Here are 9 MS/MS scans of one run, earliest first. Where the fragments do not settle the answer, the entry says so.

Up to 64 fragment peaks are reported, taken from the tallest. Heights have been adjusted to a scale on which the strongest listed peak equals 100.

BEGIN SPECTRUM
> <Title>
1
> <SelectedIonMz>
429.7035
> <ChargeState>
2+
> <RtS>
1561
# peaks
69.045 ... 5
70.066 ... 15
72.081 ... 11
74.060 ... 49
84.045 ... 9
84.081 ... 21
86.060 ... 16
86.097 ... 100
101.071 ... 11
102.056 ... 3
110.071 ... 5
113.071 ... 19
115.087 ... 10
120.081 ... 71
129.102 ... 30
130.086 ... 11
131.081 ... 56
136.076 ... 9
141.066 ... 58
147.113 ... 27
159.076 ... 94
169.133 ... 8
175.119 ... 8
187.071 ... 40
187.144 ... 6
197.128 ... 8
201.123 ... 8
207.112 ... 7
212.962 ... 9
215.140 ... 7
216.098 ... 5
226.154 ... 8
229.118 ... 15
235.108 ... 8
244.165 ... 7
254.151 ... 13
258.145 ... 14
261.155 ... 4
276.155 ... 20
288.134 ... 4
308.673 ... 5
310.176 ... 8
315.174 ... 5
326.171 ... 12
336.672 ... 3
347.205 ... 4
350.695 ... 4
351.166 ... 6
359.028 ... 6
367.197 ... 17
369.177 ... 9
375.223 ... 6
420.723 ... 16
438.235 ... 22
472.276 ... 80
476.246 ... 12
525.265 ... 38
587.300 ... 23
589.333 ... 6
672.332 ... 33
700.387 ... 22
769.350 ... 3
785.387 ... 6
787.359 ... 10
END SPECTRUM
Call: ADFSAGYK
Estimated probability: 99%
PTMs: none | Monoisotopic mass: 857.3919 Da | Species: Bos taurus
Peaks accounted for:
Imm-K-NH3 84.081
Imm-F 120.081
y1-H2O 129.102
y1-NH3 130.086
Imm-Y 136.076
y1 147.113
a2 159.076
b2 187.071
int(SAG) 216.098
y2 310.176
y6²⁺ 336.672
y3 367.197
y4 438.235
y5 525.265
y6 672.332
y7-H2O 769.350
y7 787.359

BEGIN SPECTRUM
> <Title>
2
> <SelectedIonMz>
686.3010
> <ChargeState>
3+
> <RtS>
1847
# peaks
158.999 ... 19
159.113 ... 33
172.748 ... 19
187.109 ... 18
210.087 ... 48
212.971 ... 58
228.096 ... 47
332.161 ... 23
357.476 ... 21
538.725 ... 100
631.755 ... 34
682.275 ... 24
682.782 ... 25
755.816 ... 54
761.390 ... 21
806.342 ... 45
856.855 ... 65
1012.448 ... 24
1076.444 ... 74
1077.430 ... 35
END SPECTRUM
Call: ASSVTTFTGEPNMC(pam)PRC(pam)N
Estimated probability: 90%
PTMs: propionamide on C14 and propionamide on C17 | Monoisotopic mass: 2055.8812 Da | Species: Bos taurus
Peaks accounted for:
int(SV-CO) 159.113
int(SV) 187.109
b3-H2O 228.096
y8²⁺ 538.725
y10²⁺ 631.755
y11²⁺ 682.275
y11²⁺ 13C 682.782
y12²⁺ 755.816
y13²⁺ 806.342
y14²⁺ 856.855
y8 1076.444

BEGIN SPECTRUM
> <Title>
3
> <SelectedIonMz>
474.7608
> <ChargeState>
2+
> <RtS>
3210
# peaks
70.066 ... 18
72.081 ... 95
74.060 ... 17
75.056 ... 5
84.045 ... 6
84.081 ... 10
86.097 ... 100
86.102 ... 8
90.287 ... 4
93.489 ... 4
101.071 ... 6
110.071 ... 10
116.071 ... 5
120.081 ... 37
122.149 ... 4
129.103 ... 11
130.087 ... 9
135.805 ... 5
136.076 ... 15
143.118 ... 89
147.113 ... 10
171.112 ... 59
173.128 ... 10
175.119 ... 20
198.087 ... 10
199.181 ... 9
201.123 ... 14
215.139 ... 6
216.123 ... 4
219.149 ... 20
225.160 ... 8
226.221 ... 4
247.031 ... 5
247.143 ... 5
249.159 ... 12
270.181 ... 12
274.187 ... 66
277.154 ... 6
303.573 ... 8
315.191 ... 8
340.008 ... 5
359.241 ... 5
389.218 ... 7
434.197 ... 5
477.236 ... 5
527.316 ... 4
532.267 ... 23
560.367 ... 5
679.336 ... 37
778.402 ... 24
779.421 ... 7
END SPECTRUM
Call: GIVFE(me)DVR
Estimated probability: 90%
PTMs: methylation on E5 | Monoisotopic mass: 947.5076 Da | Species: Bos taurus
Peaks accounted for:
Imm-V 72.081
Imm-L/I 86.097
Imm-F 120.081
a2 143.118
b2 171.112
y1 175.119
int(VF-CO) 219.149
int(VF) 247.143
b3 270.181
y2 274.187
y3 389.218
y4 532.267
y5 679.336
y6 778.402

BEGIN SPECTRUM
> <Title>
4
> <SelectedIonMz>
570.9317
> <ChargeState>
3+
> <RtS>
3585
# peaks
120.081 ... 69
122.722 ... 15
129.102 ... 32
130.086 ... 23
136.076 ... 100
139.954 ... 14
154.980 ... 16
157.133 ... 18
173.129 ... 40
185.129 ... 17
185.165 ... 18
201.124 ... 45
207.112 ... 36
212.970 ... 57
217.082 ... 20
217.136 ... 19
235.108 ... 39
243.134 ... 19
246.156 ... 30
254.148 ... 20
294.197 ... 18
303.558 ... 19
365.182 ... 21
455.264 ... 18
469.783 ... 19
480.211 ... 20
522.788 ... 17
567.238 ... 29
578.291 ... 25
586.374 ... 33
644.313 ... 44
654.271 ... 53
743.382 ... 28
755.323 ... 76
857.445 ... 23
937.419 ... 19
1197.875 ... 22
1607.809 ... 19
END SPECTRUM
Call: YAASSYLSLTSSDW(diox)K
Estimated probability: 40%
Lower-ranked matches: another sequence or form 60%
Peaks accounted for:
y1-H2O 129.102
y1-NH3 130.086
Imm-Y 136.076
a2 207.112
b2 235.108
y2 365.182
b5 480.211
y4 567.238
y5 654.271
y6 755.323
y8-H2O 937.419

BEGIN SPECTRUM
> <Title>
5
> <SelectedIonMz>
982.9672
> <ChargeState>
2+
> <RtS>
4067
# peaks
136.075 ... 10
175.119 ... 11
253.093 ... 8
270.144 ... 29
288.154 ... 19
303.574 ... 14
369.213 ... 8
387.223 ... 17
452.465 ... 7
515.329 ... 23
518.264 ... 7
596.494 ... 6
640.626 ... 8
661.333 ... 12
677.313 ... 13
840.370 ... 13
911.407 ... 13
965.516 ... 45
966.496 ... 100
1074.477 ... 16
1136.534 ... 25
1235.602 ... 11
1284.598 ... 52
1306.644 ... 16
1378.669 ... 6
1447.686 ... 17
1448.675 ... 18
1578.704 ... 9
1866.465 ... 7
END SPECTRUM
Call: SSLVMYPIYAYGSEEQK
Estimated probability: 99%
PTMs: none | Monoisotopic mass: 1963.9237 Da | Species: Bos taurus
Peaks accounted for:
Imm-Y 136.075
b3-H2O 270.144
b3 288.154
b4-H2O 369.213
b4 387.223
b5 518.264
y6 677.313
y7 840.370
y8 911.407
y9 1074.477
y11 1284.598
y12 1447.686
y13 1578.704

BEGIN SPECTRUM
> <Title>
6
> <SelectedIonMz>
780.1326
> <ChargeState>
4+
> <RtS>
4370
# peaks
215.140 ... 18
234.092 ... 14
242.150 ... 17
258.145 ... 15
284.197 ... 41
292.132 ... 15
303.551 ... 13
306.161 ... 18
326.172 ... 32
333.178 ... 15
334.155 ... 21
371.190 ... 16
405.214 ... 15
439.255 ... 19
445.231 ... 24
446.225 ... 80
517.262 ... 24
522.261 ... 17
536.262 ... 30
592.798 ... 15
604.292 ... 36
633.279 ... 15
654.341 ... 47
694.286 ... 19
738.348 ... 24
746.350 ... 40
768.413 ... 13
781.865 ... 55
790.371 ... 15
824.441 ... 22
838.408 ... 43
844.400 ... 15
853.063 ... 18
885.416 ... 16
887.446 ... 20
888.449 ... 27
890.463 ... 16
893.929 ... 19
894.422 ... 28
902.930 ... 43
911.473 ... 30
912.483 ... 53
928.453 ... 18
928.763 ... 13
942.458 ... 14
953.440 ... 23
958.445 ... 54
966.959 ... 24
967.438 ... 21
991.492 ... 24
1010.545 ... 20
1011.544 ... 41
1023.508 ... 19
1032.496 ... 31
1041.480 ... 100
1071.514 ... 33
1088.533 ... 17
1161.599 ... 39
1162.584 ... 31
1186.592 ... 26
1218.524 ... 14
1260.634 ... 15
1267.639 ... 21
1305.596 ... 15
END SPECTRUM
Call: C(pam)SENKLPVELQELSGLSHQYWSAPSDK isolated at M+1
Estimated probability: 99%
PTMs: propionamide on C1 | Monoisotopic mass: 3115.4921 Da | Species: Bos taurus
Peaks accounted for:
a2 234.092
int(LSG) 258.145
int(PVE) 326.172
int(ELQ) 371.190
int(LPVE) 439.255
y4 446.225
y5 517.262
b9²⁺ 536.262
b10²⁺ 592.798
y6 604.292
y13²⁺ 738.348
b6 746.350
y14²⁺ 781.865
y7 790.371
y15²⁺ 838.408
y16-H2O²⁺ 893.929
y16-NH3²⁺ 894.422
y16²⁺ 902.930
y8 953.440
y17-NH3²⁺ 958.445
y17²⁺ 966.959
y18²⁺ 1023.508
b9 1071.514
y11 1305.596

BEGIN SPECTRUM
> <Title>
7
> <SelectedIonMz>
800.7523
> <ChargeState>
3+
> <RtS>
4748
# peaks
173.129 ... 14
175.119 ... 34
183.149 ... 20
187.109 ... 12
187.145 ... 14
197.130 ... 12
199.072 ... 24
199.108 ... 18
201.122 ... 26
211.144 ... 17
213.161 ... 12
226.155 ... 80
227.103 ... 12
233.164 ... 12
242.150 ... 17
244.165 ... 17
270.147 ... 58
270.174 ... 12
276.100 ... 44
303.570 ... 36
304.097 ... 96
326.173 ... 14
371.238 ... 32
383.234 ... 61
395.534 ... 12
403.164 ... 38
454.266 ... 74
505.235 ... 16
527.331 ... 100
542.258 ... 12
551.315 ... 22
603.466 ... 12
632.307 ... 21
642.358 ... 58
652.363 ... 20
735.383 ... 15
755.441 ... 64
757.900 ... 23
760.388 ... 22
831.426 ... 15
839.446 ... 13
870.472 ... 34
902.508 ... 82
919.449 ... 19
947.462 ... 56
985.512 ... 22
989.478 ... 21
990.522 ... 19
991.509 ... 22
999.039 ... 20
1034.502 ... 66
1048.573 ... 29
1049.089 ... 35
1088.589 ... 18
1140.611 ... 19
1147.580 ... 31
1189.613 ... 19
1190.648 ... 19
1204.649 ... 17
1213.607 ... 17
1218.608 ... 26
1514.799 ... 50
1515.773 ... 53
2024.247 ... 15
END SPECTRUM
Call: C(pam)EVSGIPKPEVTWFLDGVPVR isolated at M+1
Estimated probability: 99%
PTMs: propionamide on C1 | Monoisotopic mass: 2398.2355 Da | Species: Bos taurus
Peaks accounted for:
y1 175.119
a2 276.100
b2 304.097
int(PEV) 326.173
y3 371.238
b3 403.164
int(KPEV) 454.266
y5 527.331
int(PKPEV) 551.315
y6 642.358
int(PKPEVT) 652.363
y7 755.441
y13²⁺ 757.900
y15²⁺ 870.472
y8 902.508
y18-NH3²⁺ 990.522
y18²⁺ 999.039
y19²⁺ 1048.573
y9 1088.589
y10 1189.613
y13 1514.799

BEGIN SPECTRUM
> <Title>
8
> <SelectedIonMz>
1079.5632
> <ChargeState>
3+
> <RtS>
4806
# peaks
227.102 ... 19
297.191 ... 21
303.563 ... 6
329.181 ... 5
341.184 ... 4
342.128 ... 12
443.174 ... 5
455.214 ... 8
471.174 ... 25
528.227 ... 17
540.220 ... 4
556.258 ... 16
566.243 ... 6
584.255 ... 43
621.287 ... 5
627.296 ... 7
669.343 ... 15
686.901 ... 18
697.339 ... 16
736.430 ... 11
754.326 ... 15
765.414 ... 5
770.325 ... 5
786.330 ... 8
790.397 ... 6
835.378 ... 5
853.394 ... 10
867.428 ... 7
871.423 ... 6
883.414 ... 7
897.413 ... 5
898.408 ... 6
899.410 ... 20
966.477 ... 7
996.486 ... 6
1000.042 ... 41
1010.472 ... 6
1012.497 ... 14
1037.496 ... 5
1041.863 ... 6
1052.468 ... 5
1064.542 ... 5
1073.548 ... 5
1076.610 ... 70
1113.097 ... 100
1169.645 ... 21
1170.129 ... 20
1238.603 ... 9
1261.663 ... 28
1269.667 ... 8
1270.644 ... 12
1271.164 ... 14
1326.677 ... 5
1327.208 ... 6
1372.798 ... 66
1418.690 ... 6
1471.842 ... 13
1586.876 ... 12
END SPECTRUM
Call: IPEDEIW(ox)LPEPESVDVPAKPITTTFLQR
Estimated probability: 40%
Lower-ranked matches: another sequence or form 60%
Peaks accounted for:
int(PE) 227.102
int(PAK) 297.191
int(PED) 342.128
int(EPES) 443.174
b4 455.214
int(PEDE) 471.174
int(PESVD) 528.227
a5 556.258
b5-H2O 566.243
b5 584.255
int(PESVDV) 627.296
a6 669.343
y12²⁺ 686.901
b6 697.339
y13²⁺ 736.430
y6 765.414
int(PEDEIW(ox)) 786.330
a7 871.423
b7 899.410
y18²⁺ 1000.042
b8 1012.497
y27³⁺ 1041.863
prec-H2O³⁺ 1073.548
y9 1076.610
y20²⁺ 1113.097
y21²⁺ 1169.645
b10 1238.603
y22-H2O²⁺ 1261.663
y23²⁺ 1327.208
y12 1372.798
y13 1471.842
y14 1586.876

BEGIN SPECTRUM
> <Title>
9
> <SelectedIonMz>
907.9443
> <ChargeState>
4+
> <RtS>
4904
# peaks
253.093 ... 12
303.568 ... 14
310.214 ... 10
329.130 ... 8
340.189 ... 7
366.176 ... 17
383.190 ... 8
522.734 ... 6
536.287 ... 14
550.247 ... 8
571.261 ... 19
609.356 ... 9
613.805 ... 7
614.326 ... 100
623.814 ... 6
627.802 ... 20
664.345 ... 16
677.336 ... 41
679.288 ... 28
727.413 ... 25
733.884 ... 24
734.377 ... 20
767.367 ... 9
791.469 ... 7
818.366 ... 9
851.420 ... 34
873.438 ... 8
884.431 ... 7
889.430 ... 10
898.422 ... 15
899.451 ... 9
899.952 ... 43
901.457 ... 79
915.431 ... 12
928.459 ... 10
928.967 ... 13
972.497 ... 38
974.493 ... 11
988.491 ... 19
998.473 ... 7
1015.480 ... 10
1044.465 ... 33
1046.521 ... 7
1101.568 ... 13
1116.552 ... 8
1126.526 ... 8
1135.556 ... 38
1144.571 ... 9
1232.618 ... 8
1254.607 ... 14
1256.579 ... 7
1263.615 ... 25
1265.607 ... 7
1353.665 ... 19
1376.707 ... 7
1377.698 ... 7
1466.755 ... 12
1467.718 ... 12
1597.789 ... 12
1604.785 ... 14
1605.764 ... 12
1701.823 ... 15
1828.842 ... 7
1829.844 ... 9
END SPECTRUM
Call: DHLPPPEEEPLVLMC(pam)GPPPMIQYAC(pam)LPNLDR isolated at M+2
Estimated probability: 99%
PTMs: propionamide on C15 and propionamide on C25 | Monoisotopic mass: 3625.7441 Da | Species: Bos taurus
Peaks accounted for:
b2 253.093
int(PLV) 310.214
int(C(pam)GP) 329.130
int(EPL) 340.189
b3 366.176
b9²⁺ 522.734
int(PPPMI) 536.287
int(PPPEE) 550.247
b10²⁺ 571.261
y5 614.326
b11²⁺ 627.802
int(PPPMIQ) 664.345
b12²⁺ 677.336
int(PPPEEE) 679.288
y6 727.413
b13²⁺ 733.884
y14²⁺ 851.420
y7-NH3 884.431
y15²⁺ 899.952
y7 901.457
b8 915.431
y16²⁺ 928.459
y16²⁺ 13C 928.967
y8 972.497
y17²⁺ 1015.480
b9 1044.465
y9 1135.556
b11 1254.607
y10 1263.615
b12 1353.665
y11 1376.707
b13 1466.755
b14 1597.789
y13 1604.785
y14 1701.823
b16 1828.842
b16 13C 1829.844

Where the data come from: Material from Bos taurus was analysed. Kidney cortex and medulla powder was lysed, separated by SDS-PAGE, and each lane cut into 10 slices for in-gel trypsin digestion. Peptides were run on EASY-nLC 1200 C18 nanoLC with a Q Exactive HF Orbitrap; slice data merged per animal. The sample: strain: German Holstein; material: kidney cortex and medulla; medium: total mixed ration, 15% crude protein. Proteins were digested with trypsin. Spectra from Q Exactive HF.